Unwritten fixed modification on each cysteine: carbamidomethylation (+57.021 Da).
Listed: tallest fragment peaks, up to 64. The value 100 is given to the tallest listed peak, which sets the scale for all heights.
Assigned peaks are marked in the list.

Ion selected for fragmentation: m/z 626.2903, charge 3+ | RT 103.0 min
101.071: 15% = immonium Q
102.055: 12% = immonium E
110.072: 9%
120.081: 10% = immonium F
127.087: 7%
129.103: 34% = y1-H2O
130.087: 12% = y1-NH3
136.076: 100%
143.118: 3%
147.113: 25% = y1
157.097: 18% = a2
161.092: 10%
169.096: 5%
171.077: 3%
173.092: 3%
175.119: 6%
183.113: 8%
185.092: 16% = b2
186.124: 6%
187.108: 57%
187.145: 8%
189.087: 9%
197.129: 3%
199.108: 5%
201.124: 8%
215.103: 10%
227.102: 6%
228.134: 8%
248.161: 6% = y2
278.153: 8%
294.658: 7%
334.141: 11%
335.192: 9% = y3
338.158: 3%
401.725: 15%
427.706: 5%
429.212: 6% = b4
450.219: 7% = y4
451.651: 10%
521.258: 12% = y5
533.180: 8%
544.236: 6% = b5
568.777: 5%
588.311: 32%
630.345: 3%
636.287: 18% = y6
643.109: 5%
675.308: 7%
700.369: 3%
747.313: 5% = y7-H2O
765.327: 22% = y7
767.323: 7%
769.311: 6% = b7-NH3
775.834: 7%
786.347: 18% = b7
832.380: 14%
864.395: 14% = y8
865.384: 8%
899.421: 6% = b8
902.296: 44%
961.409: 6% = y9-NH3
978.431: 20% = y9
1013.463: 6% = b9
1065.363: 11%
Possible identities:
#1 SPPFDNQLNVEDADSTK	99%
Intensity explained: 39%
Bond coverage: 13 of 16
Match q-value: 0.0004
Protein match: Secretogranin-3 (Scg3, P47867)
Protein positions: 99-115
Taxon: Mus musculus
Neutral mass: 1875.849 Da
Residues whose order the peaks leave open: S1-P2, P3-F4, N6-Q7

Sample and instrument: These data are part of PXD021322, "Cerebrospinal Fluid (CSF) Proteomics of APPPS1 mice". This sample is of Mus musculus origin. Digestion: trypsin. Fragmentation was carried out by HCD, with Q Exactive as the instrument.